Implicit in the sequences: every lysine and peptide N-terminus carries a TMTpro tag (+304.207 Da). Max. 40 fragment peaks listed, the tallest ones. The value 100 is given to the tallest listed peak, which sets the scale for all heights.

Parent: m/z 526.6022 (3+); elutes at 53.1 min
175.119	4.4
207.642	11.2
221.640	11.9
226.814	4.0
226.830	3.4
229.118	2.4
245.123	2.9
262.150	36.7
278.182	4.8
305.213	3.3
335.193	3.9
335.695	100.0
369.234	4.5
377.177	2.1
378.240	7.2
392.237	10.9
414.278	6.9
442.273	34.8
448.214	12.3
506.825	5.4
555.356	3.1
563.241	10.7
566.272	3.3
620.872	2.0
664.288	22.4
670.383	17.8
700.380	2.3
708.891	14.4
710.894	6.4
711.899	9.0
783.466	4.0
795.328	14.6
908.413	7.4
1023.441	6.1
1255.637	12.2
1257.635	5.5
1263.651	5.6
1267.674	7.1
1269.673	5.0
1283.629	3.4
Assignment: HLDLMTDADSR (confident, 99%)
Modifications: only the fixed ones | Elemental formula: C59[13C]7H109N17[15N]2O23S | Monoisotopic mass: 1576.7840 Da | Error: +0.5 ppm | Matched intensity: 73% | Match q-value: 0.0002 | Species: Bdellovibrio bacteriovorus | Order not fixed by the main ion series: none
Marked peaks: {"y1": 175.119, "b1(2+)": 221.640, "LD internal": 229.118, "y2-NH3": 245.123, "y2": 262.150, "b2(2+)": 278.182, "intact tag": 305.213, "b3(2+)": 335.695, "y3": 377.177, "b4(2+)": 392.237, "a1": 414.278, "b1": 442.273, "y4": 448.214, "b2": 555.356, "y5": 563.241, "y6": 664.288, "b3": 670.383, "b4": 783.466, "y7": 795.328, "y8": 908.413, "y9": 1023.441}

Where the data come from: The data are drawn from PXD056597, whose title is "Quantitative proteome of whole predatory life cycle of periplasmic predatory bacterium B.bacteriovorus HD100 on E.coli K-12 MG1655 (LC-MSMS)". Organism: Bdellovibrio bacteriovorus HD100. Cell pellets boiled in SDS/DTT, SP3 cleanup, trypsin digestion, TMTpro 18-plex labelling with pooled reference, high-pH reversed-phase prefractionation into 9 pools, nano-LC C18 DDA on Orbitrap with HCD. Recorded for this sample: strain: HD100 and K-12 MG1655; material: cell pellet; genotype: wild type; medium: Ca/HEPES buffer. Proteolytic enzyme: trypsin. MS used: Orbitrap Fusion Lumos.